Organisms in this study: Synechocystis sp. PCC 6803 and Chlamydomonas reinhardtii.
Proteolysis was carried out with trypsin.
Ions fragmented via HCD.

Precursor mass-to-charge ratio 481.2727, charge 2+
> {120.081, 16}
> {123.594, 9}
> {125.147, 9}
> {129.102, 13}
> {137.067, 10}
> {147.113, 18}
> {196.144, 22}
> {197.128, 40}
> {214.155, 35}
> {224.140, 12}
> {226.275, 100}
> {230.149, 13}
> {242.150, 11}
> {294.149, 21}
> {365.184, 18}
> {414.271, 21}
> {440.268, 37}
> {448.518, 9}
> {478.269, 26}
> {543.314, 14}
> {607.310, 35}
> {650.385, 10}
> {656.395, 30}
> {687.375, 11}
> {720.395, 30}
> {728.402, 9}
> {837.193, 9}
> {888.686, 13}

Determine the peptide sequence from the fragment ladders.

For precursor m/z 481.2727 and charge 2+: neutral mass 960.531 Da.

y series, read from the C-terminus, beginning at water plus a proton (19.018):
y1 147.113: +128.095 = K
y2 294.149: +147.036 = M(+15.99)
y3 365.184: +71.035 = A
y4 478.269: +113.085 = L/I
y5 607.310: +129.041 = E
y6 720.395: +113.085 = L/I
Going from the last y ion to the whole peptide (MH+): 241.14 = maybe L/I + Q; order not shown

Together the steps give {241.14}LELAM[+15.9949]K, with each open stretch written as its mass. Mass does not tell L from I, so L stands for either.

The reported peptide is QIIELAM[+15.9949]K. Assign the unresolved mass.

Gap 241.14 -> QI (241.143)
Its calculated mass is 960.531 Da, and the precursor gives 960.531.

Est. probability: 99%
Annotation: 214.16 (a2); 607.31 (y5); 720.40 (y6); 656.40 (y6-CH4SO); 478.27 (y4); 294.15 (y2); 414.27 (y4-CH4SO); 365.18 (y3); 147.11 (y1); 543.31 (y5-CH4SO); 129.10 (y1-H2O); 230.15 (y2-CH4SO); 224.14 (b2-H2O); 242.15 (b2); 650.39 (b6-H2O)